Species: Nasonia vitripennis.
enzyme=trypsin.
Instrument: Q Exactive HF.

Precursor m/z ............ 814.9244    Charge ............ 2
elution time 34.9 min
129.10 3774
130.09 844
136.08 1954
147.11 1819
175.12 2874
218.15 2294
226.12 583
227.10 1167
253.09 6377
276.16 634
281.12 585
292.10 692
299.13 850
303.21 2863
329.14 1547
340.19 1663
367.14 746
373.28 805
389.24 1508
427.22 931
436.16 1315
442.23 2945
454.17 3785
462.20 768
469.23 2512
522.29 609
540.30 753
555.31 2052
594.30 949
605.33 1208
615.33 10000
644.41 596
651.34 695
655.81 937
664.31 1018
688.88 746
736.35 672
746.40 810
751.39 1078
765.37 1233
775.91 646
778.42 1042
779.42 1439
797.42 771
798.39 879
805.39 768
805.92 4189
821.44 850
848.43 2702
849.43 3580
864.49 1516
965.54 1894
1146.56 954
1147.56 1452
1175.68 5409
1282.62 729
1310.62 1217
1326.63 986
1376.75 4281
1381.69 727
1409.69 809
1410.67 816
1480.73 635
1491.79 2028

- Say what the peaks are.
  imm Y at 136.08 | y1 at 175.12 | b2 at 253.09 | b3-H2O at 292.10 | internal-GGSP at 299.13 | y2 at 303.21 | b4 at 367.14 | b5-H2O at 436.16 | b5 at 454.17 | y5 at 644.41 | b7 at 664.31 | y13++ at 688.88 | y14++ at 746.40 | parent-H2O++ at 805.92 | y7 at 864.49 | y8 at 965.54 | y10 at 1175.68 | b13 at 1326.63 | y13 at 1376.75 | y14 at 1491.79

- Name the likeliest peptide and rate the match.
  HDGGSPITGYVIEKR
Estimated confidence: confident

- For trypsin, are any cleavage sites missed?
  Count: 1. Location: after K14.

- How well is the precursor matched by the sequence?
  Referenced to the computed m/z of 814.9232, the error is +1.5 ppm.

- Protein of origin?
  non-specific serine/threonine protein kinase (A0A7M7T6N7), residues 7237 to 7251; it is shared, with other genes numbering 9.

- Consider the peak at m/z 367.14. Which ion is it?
  What appears at m/z 367.14 is b4, namely the first 4 residues (HDGG), charge 1+.